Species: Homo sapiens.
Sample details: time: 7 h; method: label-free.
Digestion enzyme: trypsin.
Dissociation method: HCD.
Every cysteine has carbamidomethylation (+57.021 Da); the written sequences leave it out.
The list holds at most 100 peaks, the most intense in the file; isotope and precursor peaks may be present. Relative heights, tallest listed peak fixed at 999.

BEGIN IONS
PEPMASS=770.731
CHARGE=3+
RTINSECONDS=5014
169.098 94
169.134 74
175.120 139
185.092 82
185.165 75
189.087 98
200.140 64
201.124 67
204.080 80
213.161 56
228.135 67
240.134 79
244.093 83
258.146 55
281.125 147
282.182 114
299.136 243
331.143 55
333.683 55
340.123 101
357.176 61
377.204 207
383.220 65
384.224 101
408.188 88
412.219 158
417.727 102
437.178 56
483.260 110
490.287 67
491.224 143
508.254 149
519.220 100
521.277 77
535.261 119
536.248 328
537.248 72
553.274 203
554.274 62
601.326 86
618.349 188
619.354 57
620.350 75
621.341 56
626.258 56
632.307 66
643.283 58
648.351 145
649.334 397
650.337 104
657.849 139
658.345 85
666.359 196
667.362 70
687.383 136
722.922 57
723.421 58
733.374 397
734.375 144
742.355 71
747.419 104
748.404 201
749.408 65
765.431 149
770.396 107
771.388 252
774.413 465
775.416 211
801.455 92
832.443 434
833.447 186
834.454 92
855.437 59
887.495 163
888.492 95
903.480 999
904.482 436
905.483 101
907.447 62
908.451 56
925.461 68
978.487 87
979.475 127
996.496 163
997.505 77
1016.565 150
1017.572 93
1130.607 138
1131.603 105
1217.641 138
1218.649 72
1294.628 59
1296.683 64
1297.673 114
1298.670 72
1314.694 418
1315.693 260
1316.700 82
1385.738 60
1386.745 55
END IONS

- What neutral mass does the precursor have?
  The calculation (m/z − 1.00728) × 3 returns 2309.171 Da.

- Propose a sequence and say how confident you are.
  QGNGPVLVCAPSNIAVDQLTEK
ID confidence: 0.99

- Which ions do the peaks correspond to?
  169.098 AP internal | 185.092 PS internal | 185.165 VL-CO internal | 200.140 NI-CO internal | 213.161 VL internal | 228.135 NI internal | 244.093 DQ internal | 258.146 y2-H2O | 281.125 PSN-H2O internal | 299.136 PSN internal | 331.143 VCA internal | 340.123 b4-NH3 | 357.176 DQL internal | 377.204 y3 | 412.219 PSNI internal | 437.178 b5-NH3 | 483.260 PSNIA internal | 490.287 y4 | 535.261 b6-H2O | 536.248 b6-NH3 | 537.248 b6-NH3 M+1 | 553.274 b6 | 554.274 b6 M+1 | 601.326 y5-NH3 | 618.349 y5 | 619.354 y5 M+1 | 648.351 b7-H2O | 649.334 b7-NH3 | 650.337 b7-NH3 M+1 | 657.849 y12(2+) | 658.345 y12(2+) M+1 | 666.359 b7 | 667.362 b7 M+1 | 733.374 y6 | 734.375 y6 M+1 | 747.419 b8-H2O | 748.404 b8-NH3 | 749.408 b8-NH3 M+1 | 765.431 b8 | 832.443 y7 | 833.447 y7 M+1 | 834.454 y7 M+2 | 903.480 y8 | 904.482 y8 M+1 | 905.483 y8 M+2 | 907.447 b9-H2O | 908.451 b9-H2O M+1 | 925.461 b9 | 978.487 b10-H2O | 979.475 b10-NH3 | 996.496 b10 | 997.505 b10 M+1 | 1016.565 y9 | 1017.572 y9 M+1 | 1130.607 y10 | 1131.603 y10 M+1 | 1217.641 y11 | 1218.649 y11 M+1 | 1294.628 b13 | 1296.683 y12-H2O | 1297.673 y12-NH3 | 1298.670 y12-NH3 M+1 | 1314.694 y12 | 1315.693 y12 M+1 | 1316.700 y12 M+2 | 1385.738 y13 | 1386.745 y13 M+1

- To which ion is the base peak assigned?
  Peak at m/z 903.480, assigned y8: the last 8 residues (AVDQLTEK), charge 1+.